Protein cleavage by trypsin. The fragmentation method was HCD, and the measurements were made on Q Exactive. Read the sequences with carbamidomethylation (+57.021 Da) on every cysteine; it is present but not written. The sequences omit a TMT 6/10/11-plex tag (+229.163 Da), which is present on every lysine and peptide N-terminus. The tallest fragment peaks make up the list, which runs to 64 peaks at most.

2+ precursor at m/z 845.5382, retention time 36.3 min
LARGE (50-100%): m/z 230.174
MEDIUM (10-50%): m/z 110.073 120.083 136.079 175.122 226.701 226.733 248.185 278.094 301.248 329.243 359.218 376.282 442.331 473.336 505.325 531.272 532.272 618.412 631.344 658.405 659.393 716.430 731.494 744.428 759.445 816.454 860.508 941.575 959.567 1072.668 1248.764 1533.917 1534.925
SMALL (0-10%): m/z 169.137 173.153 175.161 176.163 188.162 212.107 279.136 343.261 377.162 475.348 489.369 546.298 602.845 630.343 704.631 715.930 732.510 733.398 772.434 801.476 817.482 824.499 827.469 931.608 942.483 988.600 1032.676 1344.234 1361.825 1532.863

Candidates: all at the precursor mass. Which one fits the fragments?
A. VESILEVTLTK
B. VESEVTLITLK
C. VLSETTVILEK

C, VLSETTVILEK.

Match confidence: confident, 99%
Peak assignments: 376.282 -> y1 +K, 505.325 -> y2 +E, 618.412 -> y3 +L, 731.494 -> y4 +I, 931.608 -> y6 +TV, 1032.676 -> y7 +T, 1248.764 -> y9 +SE, 1361.825 -> y10 +L, 329.243 -> b1 +V, 442.331 -> b2 +L, 658.405 -> b4 +SE, 759.445 -> b5 +T, 860.508 -> b6 +T, 959.567 -> b7 +V, 1072.668 -> b8 +I, 941.575 -> b7-H2O, 301.248 -> a1, 230.174 -> whole tag, 732.510 -> y4 iso1